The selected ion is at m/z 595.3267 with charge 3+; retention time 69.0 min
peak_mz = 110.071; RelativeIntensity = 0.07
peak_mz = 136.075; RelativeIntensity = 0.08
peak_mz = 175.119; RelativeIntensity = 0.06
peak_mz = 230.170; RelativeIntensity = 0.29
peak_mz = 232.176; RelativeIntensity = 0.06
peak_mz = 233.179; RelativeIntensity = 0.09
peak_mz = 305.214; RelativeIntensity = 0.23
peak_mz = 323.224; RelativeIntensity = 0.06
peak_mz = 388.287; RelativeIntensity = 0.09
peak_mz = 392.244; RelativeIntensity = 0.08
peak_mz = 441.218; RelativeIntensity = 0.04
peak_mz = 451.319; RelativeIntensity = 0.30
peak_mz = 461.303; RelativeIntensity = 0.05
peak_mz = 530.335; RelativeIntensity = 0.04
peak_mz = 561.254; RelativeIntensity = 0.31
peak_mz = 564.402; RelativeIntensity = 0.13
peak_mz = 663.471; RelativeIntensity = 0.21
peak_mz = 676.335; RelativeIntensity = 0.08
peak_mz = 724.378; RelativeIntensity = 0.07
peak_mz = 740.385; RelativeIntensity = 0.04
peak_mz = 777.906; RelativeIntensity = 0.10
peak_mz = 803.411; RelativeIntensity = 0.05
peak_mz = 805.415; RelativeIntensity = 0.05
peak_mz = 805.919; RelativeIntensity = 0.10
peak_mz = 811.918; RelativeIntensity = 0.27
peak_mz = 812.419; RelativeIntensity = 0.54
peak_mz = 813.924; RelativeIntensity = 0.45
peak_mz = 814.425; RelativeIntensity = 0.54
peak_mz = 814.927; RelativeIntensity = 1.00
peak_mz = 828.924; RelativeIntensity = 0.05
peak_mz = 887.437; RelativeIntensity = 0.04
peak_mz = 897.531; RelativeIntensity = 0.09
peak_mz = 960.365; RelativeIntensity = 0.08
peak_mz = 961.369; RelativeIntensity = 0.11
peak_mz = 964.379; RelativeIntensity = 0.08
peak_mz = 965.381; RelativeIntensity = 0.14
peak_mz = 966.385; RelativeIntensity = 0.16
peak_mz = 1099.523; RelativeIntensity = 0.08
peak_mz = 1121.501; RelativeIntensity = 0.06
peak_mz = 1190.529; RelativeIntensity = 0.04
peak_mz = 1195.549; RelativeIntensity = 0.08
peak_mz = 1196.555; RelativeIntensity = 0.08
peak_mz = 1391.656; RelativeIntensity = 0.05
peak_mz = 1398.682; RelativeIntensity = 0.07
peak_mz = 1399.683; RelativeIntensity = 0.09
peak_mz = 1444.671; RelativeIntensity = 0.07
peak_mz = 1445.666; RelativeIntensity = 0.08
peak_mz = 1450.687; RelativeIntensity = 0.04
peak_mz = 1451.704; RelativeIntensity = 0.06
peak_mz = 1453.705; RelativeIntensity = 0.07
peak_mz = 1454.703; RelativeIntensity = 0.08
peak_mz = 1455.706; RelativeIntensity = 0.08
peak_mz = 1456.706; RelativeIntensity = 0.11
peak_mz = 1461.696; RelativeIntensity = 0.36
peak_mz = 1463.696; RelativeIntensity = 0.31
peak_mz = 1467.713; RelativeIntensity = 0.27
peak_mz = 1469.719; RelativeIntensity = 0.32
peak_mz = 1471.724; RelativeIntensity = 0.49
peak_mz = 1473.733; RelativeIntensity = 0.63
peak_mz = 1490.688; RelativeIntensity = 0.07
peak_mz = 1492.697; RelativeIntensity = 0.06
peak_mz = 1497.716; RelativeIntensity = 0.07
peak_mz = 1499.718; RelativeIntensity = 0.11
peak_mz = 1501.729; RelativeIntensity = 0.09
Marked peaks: 451.319 y1 +K(tmtpro), 564.402 y2 +L, 663.471 y3 +V, 897.531 y5 +PD(na), 392.244 b1 +(tmtpro)-S, 724.378 b5, 887.437 b6 +Y, 1121.501 b8 +PD(na), 136.075 immonium Y, 305.214 whole tag
Interpretation: (tmtpro)-SSGTSYPDVLK(tmtpro) plus a sodium ion in place of a proton (+21.982 Da), site not determined
Match confidence: 40%
Runners-up: something unlisted (prob. 60%)
Observed mass: 1782.958 Da

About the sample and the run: The origin of the sample is Homo sapiens. Proteolytic enzyme: trypsin. Note that the data were acquired on Orbitrap Exploris 480 with HCD fragmentation.